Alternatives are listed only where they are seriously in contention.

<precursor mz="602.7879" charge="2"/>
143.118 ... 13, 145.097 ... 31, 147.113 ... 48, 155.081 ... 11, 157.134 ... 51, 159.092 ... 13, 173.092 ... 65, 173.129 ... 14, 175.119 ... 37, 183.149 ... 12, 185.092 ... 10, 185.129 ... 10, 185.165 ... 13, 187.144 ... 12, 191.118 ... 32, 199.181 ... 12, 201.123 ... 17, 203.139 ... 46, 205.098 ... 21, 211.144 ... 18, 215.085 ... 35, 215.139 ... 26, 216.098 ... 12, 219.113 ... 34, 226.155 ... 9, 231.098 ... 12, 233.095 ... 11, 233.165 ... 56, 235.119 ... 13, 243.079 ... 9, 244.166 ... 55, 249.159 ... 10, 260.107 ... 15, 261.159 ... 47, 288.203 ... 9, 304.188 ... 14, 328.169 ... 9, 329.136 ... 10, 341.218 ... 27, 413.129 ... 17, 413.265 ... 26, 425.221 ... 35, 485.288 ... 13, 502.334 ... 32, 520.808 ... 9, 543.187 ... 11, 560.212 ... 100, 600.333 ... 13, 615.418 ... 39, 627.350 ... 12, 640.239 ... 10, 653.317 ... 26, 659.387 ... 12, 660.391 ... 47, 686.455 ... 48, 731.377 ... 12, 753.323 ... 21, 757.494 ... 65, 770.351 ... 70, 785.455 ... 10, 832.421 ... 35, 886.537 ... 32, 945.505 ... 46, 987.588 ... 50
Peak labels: y2 +AL 203.139, y3 +T 304.188, b2 +MQ 260.107, b5 +DNA 560.212, b7 +PL 770.351, y2-H2O 185.129, y6-H2O 627.350, b2-NH3 243.079, b5-NH3 543.187, b6-NH3 640.239, b7-NH3 753.323
First choice: MQDNAPLMTAL, very strong, 99%
PTMs: none | Formula: C50H85N13O17S2 | Calculated monoisotopic mass: 1203.5628 Da | Explained intensity: 19% | Bond coverage: 5 of 10

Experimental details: Organism: Mus musculus. Digestion enzyme: trypsin. Recorded on Q Exactive HF. Fragment m/z values are singly charged equivalents where a charge could be assigned, and as recorded otherwise.